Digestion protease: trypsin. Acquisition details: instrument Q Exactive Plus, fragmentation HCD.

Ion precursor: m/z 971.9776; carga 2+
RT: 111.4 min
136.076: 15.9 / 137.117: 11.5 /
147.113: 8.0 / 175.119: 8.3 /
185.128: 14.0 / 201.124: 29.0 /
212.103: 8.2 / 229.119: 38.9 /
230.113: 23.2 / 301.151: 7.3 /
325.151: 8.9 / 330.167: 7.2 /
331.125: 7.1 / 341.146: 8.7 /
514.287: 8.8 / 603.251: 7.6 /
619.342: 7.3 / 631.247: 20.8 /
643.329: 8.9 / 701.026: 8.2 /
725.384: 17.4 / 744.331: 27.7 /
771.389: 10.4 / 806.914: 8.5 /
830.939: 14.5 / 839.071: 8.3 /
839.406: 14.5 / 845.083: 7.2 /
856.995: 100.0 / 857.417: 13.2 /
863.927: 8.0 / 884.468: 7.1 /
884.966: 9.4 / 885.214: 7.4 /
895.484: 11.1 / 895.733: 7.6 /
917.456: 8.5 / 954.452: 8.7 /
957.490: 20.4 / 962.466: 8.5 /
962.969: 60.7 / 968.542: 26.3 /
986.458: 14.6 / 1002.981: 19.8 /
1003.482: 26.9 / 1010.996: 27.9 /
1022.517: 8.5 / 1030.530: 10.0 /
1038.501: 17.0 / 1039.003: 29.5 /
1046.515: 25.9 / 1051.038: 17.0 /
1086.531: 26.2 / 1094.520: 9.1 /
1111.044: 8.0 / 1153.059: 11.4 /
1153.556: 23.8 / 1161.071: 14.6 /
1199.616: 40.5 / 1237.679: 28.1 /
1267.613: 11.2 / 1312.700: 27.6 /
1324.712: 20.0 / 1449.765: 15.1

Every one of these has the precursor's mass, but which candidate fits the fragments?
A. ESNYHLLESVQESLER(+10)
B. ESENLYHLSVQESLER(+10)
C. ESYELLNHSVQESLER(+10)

A; ESNYHLLESVQESLER(+10).

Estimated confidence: 99%
Interpreted peaks:
ion	m/z
y1	185.128
y4	514.287
y5	643.329
y6	771.389
y8	957.490
y9	1086.531
y10	1199.616
y11	1312.700
y12	1449.765
y12++	725.384
y13++	806.914
b3	331.125
b5	631.247
b6	744.331
b7	857.417
b8	986.458
b7-H2O	839.406
a5	603.251
precursor-H2O++	962.969
LES internal	330.167
imm Y	136.076